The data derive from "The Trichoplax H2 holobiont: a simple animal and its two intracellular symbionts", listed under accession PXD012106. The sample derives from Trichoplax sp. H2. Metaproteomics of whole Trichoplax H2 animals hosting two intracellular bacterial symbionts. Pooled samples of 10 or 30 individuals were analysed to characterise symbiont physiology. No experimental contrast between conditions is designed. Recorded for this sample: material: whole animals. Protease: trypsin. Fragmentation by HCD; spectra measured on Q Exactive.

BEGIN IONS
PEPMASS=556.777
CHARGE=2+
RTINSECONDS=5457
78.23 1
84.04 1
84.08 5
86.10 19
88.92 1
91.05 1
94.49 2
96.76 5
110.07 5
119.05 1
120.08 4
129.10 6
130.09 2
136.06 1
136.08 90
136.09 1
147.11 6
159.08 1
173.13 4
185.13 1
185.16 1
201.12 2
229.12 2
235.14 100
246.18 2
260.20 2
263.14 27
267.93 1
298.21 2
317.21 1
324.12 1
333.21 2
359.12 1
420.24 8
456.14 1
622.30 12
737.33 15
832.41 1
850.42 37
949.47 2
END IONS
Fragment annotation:
84.08 Imm-K-NH3
86.10 Imm-L/I
129.10 y1-H2O+
130.09 y1-NH3+
136.08 Imm-Y
147.11 y1+
201.12 internal LD-CO
229.12 internal LD
235.14 a2+
246.18 y2+
263.14 b2+
333.21 y3+
420.24 y4+
622.30 y6+
737.33 y7+
832.41 y8-H2O+
850.42 y8+
949.47 y9+
First choice: YVLDSDSSVK
Reliability: very high, 99%
Mods: none
Molecular formula: C48H77N11O19
Matched intensity: 89%
Bonds covered: 8 of 9
From protein: Voltage-dependent anion-selective channel protein 2 (TRIADDRAFT_38158, B3S657)
Position in protein: 223-232